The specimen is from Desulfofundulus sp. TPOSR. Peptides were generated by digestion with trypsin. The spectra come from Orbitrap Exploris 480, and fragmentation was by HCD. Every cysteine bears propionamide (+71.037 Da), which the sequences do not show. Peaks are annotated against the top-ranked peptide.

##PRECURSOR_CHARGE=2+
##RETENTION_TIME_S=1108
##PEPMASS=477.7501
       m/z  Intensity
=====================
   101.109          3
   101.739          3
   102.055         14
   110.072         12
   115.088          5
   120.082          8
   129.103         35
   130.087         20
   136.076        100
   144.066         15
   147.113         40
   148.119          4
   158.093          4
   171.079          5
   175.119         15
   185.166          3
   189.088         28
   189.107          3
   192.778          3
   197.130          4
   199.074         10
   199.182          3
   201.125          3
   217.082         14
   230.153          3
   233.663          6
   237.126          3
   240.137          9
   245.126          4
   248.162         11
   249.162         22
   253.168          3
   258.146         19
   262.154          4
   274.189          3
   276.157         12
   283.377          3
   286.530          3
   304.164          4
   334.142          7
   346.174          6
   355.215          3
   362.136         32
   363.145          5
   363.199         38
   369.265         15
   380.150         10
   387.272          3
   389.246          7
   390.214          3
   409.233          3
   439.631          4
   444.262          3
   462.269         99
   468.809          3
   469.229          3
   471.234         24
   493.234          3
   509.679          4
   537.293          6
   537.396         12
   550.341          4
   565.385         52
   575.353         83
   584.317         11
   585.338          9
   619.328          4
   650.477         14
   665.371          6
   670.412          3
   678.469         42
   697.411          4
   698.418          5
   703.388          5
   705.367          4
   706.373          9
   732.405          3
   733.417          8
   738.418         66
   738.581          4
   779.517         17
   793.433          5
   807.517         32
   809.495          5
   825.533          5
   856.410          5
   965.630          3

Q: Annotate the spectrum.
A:
175.119  y1
262.154  y2
363.199  y3
462.269  y4
575.353  y5
738.418  y6
217.082  b2
380.150  b3
493.234  b4
158.093  y1-NH3
245.126  y2-NH3
346.174  y3-NH3
444.262  y4-H2O
199.074  b2-H2O
362.136  b3-H2O
189.088  a2
201.125  internal VT
136.076  imm. Y

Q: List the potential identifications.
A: DTYLVTSR, very high

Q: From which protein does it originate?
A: Uncharacterized protein (SAMN02745219_02174, A0A1M6I145, Desulfofundulus thermosubterraneus), residues 118 to 125.

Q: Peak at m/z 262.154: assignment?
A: Ion y2 is the peak at m/z 262.154: the last 2 residues (SR), charge 1+.